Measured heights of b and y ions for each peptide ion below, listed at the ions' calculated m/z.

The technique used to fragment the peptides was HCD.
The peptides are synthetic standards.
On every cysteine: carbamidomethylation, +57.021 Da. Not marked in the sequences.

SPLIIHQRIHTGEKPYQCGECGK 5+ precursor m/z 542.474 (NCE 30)
147.11(460) y1
185.09(796) b2
204.13(321) y2
298.18(225) b3
364.16(310) y3
550.23(526) y5
683.32(654) y17(3+)
710.26(573) y6
729.01(999) y18(3+)
757.32(338) y13(2+)
766.70(949) y19(3+)
804.40(343) y20(3+)
1098.43(177) y9

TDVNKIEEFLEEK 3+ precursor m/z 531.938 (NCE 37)
147.11(461) y1
217.08(999) b2
259.64(14) y4(2+)
276.16(688) y2
316.15(85) b3
333.18(24) y5(2+)
405.20(460) y3
430.19(92) b4
518.28(555) y4
558.29(44) b5
582.81(217) y9(2+)
639.83(145) y10(2+)
665.35(474) y5
671.37(104) b6
689.37(56) y11(2+)
746.88(77) y12(2+)
794.39(405) y6
800.41(61) b7
923.44(875) y7
929.46(56) b8
1036.52(644) y8
1076.53(13) b9
1164.61(131) y9
1278.66(50) y10

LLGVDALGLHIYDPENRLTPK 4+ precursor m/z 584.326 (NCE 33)
147.11(111) y1
227.18(341) b2
244.17(322) y2
284.20(148) b3
345.21(28) y3
364.72(41) y6(2+)
383.27(35) b4
477.77(999) y8(2+)
494.93(36) y12(3+)
551.63(56) y14(3+)
589.32(73) y15(3+)
613.00(70) y16(3+)
616.82(45) y10(2+)
651.35(171) y17(3+)
673.36(96) y11(2+)
684.37(95) y18(3+)
697.71(43) b19(3+)
703.38(290) y19(3+)
728.44(50) y6
741.89(219) y12(2+)
798.43(104) y13(2+)
826.94(417) y14(2+)
883.48(241) y15(2+)
919.00(116) y16(2+)
954.54(222) y8
976.52(329) y17(2+)
1054.56(49) y19(2+)
1069.56(51) y9
1232.63(70) y10
1345.71(37) y11

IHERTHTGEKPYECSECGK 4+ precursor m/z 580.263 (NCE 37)
147.11(332) y1
204.13(583) y2
251.15(770) b2
364.16(999) y3
380.19(120) b3
387.70(132) b6(2+)
466.74(57) b8(2+)
493.21(300) y4
531.26(436) b9(2+)
565.22(323) y9(2+)
580.24(857) y5
595.31(161) b10(2+)
629.27(152) y10(2+)
637.34(112) b5
646.95(83) y16(3+)
689.97(287) y17(3+)
735.65(193) y18(3+)
740.27(856) y6
772.82(72) y13(2+)
774.40(253) b6
789.89(56) b13(2+)
869.31(770) y7
1032.38(490) y8
1061.51(165) b9
1129.43(724) y9

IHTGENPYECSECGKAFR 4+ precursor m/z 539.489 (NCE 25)
175.12(10) y1
251.15(51) b2
322.19(9) y2
326.66(45) b6(2+)
352.20(6) b3
369.69(25) y6(2+)
372.16(25) y9(3+)
375.18(131) b7(2+)
393.22(28) y3
415.18(12) y10(3+)
434.21(66) y7(2+)
456.71(21) b8(2+)
477.73(118) y8(2+)
501.88(509) y12(3+)
521.24(36) b9(2+)
538.26(60) b5
557.74(473) y9(2+)
578.34(24) y5
622.26(999) y10(2+)
635.60(7) y16(3+)
652.30(619) b6
703.79(256) y11(2+)
738.37(34) y6
749.36(23) b7
752.32(133) y12(2+)
867.41(22) y7
912.42(20) b8
954.45(34) y8
1041.46(10) b9

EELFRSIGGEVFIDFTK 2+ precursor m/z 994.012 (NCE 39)
147.11(464) y1
248.16(582) y2
259.09(246) b2
372.18(108) b3
395.23(289) y3
495.26(29) b9(2+)
510.26(210) y4
519.24(29) b4
559.78(60) b10(2+)
623.34(71) y5
675.35(144) b5
762.38(79) b6
770.41(50) y6
875.46(48) b7
932.48(35) b8
989.51(150) b9
1118.55(999) b10
1217.62(422) b11
1364.68(211) b12
1477.77(22) b13
1592.80(374) b14

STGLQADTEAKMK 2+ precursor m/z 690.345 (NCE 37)
147.11(219) y1
189.09(310) b2
246.11(563) b3
278.15(354) y2
354.19(24) y6(2+)
359.19(183) b4
406.25(307) y3
477.29(415) y4
487.25(32) b5
511.25(29) y9(2+)
596.31(36) y11(2+)
606.33(153) y5
673.32(20) b7
707.38(431) y6
822.40(494) y7
893.44(999) y8
1021.50(474) y9
1134.58(68) y10
1191.60(199) y11

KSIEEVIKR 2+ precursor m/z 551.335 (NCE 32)
175.12(324) y1
216.13(63) b2
303.21(57) y2
329.22(26) b3
387.23(16) y6(2+)
416.30(58) y3
443.77(118) y7(2+)
458.26(14) b4
487.29(95) y8(2+)
515.37(106) y4
644.41(237) y5
686.37(28) b6
773.45(440) y6
799.46(33) b7
886.54(645) y7
927.55(16) b8
973.57(999) y8

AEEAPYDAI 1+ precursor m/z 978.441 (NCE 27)
201.09(161) b2
318.17(20) y3
330.13(153) b3
401.17(102) b4
481.23(17) y4
498.22(49) b5
578.28(999) y5
649.32(135) y6
661.28(40) b6
776.31(90) b7
847.35(110) b8

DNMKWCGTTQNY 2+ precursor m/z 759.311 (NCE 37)
182.08(564) y1
230.08(999) b2
296.12(298) y2
361.12(153) b3
489.21(103) b4
675.29(216) b5
835.32(96) b6

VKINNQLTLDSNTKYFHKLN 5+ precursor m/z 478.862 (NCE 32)
133.06(166) y1
228.17(169) b2
246.14(156) y2
256.15(18) y4(2+)
285.17(148) b5(2+)
329.69(15) y5(2+)
341.25(71) b3
349.20(93) b6(2+)
374.24(305) y3
405.75(14) b7(2+)
411.22(38) y6(2+)
417.89(59) y10(3+)
455.30(87) b4
456.23(84) y11(3+)
475.27(40) y7(2+)
493.92(62) y12(3+)
511.30(222) y4
525.79(116) y8(2+)
527.61(35) y13(3+)
569.34(98) b5
582.81(103) y9(2+)
626.33(431) y10(2+)
627.34(88) b16(3+)
658.37(111) y5
683.84(999) y11(2+)
697.40(195) b6
740.38(282) y12(2+)
790.91(163) y13(2+)
810.48(16) b7
821.43(153) y6
949.53(53) y7
1050.57(27) y8
1164.62(12) y9
1251.65(11) y10
1366.68(12) y11

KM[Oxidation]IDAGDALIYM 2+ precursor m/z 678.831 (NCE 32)
150.06(171) y1
313.12(959) y2
389.22(48) b3
409.69(45) b8(2+)
426.21(28) y3
466.23(29) b9(2+)
504.25(59) b4
575.29(47) b5
632.31(41) b6
747.33(207) b7
818.37(674) b8
931.46(999) b9
1044.54(457) b10

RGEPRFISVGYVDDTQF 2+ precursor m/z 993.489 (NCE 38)
166.09(83) y1
214.13(68) b2
294.14(61) y2
343.17(647) b3
440.23(15) b4
472.26(45) b8(2+)
521.79(21) b9(2+)
550.30(106) b10(2+)
596.33(30) b5
631.84(122) b11(2+)
681.37(95) b12(2+)
738.88(792) b13(2+)
796.40(999) b14(2+)
846.92(59) b15(2+)
910.95(43) b16(2+)
1099.60(18) b10
1262.66(18) b11
1643.81(78) y14

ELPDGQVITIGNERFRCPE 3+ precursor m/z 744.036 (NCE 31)
148.06(229) y1
243.13(206) b2
245.11(597) y2
405.14(27) y3
432.71(52) y6(2+)
497.23(147) y7(2+)
582.76(88) y9(2+)
639.31(89) y10(2+)
689.83(323) y11(2+)
746.37(675) y12(2+)
795.91(468) y13(2+)
859.94(107) y14(2+)
864.41(40) y6
888.45(767) y15(2+)
945.96(692) y16(2+)
993.46(55) y7
994.49(999) y17(2+)